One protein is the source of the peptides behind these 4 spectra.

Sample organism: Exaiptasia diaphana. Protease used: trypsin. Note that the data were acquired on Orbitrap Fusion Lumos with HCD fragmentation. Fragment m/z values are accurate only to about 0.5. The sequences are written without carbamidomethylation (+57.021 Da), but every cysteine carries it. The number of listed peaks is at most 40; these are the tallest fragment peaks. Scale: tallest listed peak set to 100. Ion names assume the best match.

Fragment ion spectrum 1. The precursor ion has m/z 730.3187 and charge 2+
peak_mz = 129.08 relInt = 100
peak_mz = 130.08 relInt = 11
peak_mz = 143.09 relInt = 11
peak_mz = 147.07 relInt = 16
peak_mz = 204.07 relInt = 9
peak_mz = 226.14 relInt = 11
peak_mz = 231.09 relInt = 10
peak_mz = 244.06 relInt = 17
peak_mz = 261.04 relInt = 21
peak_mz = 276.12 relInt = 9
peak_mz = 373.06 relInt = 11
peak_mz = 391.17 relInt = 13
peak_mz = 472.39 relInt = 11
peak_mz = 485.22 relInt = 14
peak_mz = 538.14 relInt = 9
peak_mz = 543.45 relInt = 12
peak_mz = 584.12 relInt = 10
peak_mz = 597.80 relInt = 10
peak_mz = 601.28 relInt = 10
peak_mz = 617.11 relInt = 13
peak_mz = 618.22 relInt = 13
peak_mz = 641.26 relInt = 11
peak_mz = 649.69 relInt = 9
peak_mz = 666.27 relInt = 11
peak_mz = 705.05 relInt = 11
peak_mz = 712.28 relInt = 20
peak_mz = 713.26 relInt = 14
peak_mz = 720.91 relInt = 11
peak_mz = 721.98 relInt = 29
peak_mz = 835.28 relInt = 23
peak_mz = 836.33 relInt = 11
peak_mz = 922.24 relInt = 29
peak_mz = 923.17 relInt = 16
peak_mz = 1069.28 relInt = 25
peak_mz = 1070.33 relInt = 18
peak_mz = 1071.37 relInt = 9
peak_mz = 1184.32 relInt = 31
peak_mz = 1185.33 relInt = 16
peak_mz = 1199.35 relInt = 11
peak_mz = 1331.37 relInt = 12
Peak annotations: y1 +K = 147.07, y2 +N = 261.04, y6 = 618.22, y8 +GC = 835.28, y9 +S = 922.24, y10 +F = 1069.28, y11 +D = 1184.32, y12 +F = 1331.37, y12++ = 666.27, b2 +KF = 276.12, b3 +D = 391.17, b4 +F = 538.14, b11 = 1199.35, y1-H2O = 129.08, y2-NH3 = 244.06, b3-H2O or y3-NH3 = 373.06, y8 13C = 836.33, y9 13C = 923.17, y11 13C = 1185.33
Possible identities: {"KFDFSGCGGNENK": 0.99}

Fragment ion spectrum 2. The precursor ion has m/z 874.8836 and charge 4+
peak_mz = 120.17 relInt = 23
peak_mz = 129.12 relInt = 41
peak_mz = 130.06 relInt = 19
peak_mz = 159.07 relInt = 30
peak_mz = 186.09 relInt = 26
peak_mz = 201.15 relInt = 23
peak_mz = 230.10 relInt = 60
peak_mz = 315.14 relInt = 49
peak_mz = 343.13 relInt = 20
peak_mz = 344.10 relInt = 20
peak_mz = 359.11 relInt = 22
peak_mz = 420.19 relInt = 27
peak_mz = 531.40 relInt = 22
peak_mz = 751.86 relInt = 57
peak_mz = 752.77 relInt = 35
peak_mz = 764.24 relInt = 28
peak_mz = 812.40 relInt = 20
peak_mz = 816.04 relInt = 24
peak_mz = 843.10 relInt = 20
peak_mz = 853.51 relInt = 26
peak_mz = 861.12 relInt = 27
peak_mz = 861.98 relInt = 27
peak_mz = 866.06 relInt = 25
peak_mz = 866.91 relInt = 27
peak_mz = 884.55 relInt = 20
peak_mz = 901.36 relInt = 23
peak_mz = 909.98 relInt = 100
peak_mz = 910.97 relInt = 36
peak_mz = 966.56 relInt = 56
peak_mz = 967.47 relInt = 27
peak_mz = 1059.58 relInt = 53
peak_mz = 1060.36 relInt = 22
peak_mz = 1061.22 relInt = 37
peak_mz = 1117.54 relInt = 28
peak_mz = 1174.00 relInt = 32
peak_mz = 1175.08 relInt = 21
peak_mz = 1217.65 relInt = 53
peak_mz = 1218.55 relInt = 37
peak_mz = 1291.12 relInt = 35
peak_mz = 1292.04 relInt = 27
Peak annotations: y3 +WSK = 420.19, y7 = 764.24, y8 +H = 901.36, y9 +C = 1061.22, y9++ = 531.40, y13++ = 751.86, y14++ +K = 816.04, y16++ +ST = 909.98, y17++ +I = 966.56, y18++ +W = 1059.58, y20++ +ND = 1174.00, y21++ +S = 1217.65, y21+++ = 812.40, y22++ +F = 1291.12, y22+++ = 861.12, b3 +GGD = 230.10, b4 +I = 343.13, y1-H2O = 129.12, imm F = 120.17, imm W = 159.07
Possible identities: {"GGDIETSANAFSNDWISTKPTQDCHGGDDWSK": 0.99}

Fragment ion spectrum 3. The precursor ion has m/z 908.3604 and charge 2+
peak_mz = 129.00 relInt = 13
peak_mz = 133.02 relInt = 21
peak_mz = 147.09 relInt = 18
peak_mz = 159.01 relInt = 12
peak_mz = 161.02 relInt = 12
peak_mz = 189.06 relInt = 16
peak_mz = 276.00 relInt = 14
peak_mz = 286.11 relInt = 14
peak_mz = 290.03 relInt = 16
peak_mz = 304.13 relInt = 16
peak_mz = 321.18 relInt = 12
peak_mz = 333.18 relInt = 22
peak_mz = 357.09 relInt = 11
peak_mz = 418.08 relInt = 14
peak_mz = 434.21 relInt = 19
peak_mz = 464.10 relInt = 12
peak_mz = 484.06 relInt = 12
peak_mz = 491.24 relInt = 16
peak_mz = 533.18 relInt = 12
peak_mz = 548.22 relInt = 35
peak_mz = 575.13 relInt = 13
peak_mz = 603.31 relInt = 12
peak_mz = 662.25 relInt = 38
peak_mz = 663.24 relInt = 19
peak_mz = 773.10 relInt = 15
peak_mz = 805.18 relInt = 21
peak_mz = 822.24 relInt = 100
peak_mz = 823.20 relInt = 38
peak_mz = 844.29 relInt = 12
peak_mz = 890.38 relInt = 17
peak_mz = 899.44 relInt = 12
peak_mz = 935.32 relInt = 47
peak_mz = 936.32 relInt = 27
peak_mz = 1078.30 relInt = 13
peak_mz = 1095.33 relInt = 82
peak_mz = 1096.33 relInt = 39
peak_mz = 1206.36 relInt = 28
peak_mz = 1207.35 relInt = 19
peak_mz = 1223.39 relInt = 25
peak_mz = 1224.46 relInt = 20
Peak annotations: y1 +K = 147.09, y2 +W = 333.18, y3 +T = 434.21, y4 +G = 491.24, y5 +G = 548.22, y6 +N = 662.25, y7 +C = 822.24, y8 +I = 935.32, y9 +C = 1095.33, y10 +Q = 1223.39, b2 +TS = 189.06, b3 +D = 304.13, b4 +C = 464.10, y1-H2O = 129.00, y9-NH3 = 1078.30, y10-H2O++ = 603.31, b3-H2O = 286.11, b5-H2O = 575.13, a2 = 161.02, a3 = 276.00, precursor-H2O++ = 899.44, imm W = 159.01, y6 13C = 663.24, y7 13C = 823.20, y8 13C = 936.32, y9 13C = 1096.33, y10 13C = 1224.46
Possible identities: {"TSDCEQCICNGGTWK": 0.99}

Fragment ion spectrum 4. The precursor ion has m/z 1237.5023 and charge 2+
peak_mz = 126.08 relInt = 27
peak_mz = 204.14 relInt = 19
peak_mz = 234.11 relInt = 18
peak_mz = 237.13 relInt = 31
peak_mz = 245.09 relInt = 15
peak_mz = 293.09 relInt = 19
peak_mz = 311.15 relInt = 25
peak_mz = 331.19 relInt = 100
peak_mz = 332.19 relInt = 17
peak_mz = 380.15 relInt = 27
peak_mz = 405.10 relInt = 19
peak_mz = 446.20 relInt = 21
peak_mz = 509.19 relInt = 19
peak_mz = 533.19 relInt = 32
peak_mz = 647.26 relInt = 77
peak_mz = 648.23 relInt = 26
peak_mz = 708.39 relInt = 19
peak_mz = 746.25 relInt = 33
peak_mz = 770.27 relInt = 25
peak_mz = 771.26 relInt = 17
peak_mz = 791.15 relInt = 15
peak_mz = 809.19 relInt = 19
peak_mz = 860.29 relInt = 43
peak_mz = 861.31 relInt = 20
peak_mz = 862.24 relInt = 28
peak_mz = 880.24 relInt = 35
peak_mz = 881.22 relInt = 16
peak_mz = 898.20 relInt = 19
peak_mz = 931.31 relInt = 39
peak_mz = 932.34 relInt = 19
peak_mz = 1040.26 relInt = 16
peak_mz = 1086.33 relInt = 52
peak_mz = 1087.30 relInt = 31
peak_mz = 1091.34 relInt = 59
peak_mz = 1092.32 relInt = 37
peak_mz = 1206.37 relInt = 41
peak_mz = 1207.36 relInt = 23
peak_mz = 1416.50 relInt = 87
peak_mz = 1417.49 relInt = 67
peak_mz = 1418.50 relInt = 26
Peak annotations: y2 +SK = 234.11, y3 +P = 331.19, y4 +D = 446.20, y5 +S = 533.19, y6 +N = 647.26, y7 +V = 746.25, y8 +N = 860.29, y9 +A = 931.31, y10 +C = 1091.34, y11 +D = 1206.37, y13 +PL = 1416.50, b3 +TYD = 380.15, b4 +E = 509.19, b8 = 898.20, b7-H2O = 809.19, b8-H2O = 880.24, b9-H2O = 1040.26, a2 = 237.13, y6 13C = 648.23, y8 13C = 861.31, b8-H2O 13C = 881.22, y9 13C = 932.34, y10 13C = 1092.32, y11 13C = 1207.36, y13 13C = 1417.49
Possible identities: {"TYDECGTACPLDCANVNSDPSK": 0.99}

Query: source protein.
Uncharacterized protein (A0A913YQI2).